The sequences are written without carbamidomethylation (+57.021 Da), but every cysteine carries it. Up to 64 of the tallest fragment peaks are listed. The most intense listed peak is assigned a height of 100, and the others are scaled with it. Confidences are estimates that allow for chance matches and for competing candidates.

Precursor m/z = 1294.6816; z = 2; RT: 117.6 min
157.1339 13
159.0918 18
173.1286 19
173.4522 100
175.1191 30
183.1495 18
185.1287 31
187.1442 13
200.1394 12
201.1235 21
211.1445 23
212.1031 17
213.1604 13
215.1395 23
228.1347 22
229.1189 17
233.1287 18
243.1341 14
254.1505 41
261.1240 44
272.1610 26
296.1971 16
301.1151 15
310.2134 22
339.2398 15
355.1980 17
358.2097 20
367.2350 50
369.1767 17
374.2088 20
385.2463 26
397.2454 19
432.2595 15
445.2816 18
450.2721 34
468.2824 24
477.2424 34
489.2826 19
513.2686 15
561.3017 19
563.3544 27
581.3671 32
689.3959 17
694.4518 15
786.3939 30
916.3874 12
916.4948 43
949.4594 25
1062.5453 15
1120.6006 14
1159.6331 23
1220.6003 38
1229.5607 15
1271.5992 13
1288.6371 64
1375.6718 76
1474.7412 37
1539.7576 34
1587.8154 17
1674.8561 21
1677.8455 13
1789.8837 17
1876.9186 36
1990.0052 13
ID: ALSILTISDSLVSPEITSAEEREK [90%]
Modifications: none; Elemental formula: C111H190N28O42; Theoretical neutral mass: 2587.3592 Da; Bond coverage: 15 of 23; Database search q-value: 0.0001; Measured neutral mass: 2587.349 Da; Stretches of unproven order: A1-L2, L5-T6, P14-E15, T17-E20, R22-K24
Peak labels: 432.2595 y3 +REK; 561.3017 y4 +E; 949.4594 y8; 1062.5453 y9 +I; 1288.6371 y11 +PE; 1375.6718 y12 +S; 1474.7412 y13 +V; 1587.8154 y14 +L; 1674.8561 y15 +S; 1789.8837 y16 +D; 1876.9186 y17 +S; 1990.0052 y18 +I; 185.1287 b2 +AL; 272.1610 b3 +S; 385.2463 b4 +I; 254.1505 b3-H2O; 367.2350 b4-H2O; 581.3671 b6-H2O; 694.4518 b7-H2O; 157.1339 a2; 397.2454 internal LVSP

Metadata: In terms of species, the sample is from Fusobacterium nucleatum subsp. nucleatum ATCC 23726. Sample details: strain: ATCC 23726; material: cells; genome: NZ_CP028109.1. Proteins were subjected to digestion with trypsin. Run on Orbitrap Fusion, fragmented with HCD.